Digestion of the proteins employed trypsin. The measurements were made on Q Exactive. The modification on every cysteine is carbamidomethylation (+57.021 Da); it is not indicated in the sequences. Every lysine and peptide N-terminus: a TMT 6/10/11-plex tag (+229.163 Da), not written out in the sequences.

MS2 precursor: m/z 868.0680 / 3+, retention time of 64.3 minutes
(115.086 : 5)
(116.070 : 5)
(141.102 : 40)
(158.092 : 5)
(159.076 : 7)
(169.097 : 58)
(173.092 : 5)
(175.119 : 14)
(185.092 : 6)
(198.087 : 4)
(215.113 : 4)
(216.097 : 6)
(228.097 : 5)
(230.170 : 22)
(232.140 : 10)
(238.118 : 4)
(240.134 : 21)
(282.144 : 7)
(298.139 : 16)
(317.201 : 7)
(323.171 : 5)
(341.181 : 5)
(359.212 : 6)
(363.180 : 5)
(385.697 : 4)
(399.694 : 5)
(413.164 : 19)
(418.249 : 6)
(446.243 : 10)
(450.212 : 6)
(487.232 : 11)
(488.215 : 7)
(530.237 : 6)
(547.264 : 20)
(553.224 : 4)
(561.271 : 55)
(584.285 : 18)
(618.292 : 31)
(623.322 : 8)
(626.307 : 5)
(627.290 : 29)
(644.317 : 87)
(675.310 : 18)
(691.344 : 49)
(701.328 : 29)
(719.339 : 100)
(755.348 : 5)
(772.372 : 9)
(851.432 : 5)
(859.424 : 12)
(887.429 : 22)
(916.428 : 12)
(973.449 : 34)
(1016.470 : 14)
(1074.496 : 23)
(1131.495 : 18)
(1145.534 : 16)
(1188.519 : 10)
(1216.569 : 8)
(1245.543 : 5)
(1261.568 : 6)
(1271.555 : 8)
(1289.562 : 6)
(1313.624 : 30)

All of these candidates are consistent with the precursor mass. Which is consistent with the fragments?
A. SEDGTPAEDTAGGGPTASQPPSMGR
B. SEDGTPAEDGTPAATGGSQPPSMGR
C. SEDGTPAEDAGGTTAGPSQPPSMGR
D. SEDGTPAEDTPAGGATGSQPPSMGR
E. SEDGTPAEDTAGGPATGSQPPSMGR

The peptide is SEDGTPAEDGTPAATGGSQPPSMGR (B). Matching the b and y ions to the spectrum gives 16 for A, 24 for B, 16 for C, 18 for D and 17 for E.

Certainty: 0.99
Explained peaks:
ion	m/z
PA-CO internal	141.102
y1-NH3	158.092
GT internal	159.076
PA internal	169.097
AT internal	173.092
y1	175.119
PS internal	185.092
SQ-H2O internal	198.087
y2-NH3	215.113
SQ internal	216.097
intact tag	230.170
y2	232.140
PAA internal	240.134
PPS internal	282.144
PAE internal	298.139
b1	317.201
QPP internal	323.171
TPAA internal	341.181
y3	363.180
PAED internal	413.164
a2	418.249
b2	446.243
y4	450.212
y10(2+)	487.232
y5-NH3	530.237
y5	547.264
b3	561.271
b4	618.292
y6-H2O	626.307
y6-NH3	627.290
y6	644.317
a5	691.344
b5-H2O	701.328
b5	719.339
y7-NH3	755.348
y7	772.372
b7	887.429
y9	916.428
y10	973.449
b8	1016.470
y11	1074.496
b9	1131.495
y12	1145.534
b10	1188.519
y13	1216.569
a11	1261.568
b11-H2O	1271.555
b11	1289.562
y14	1313.624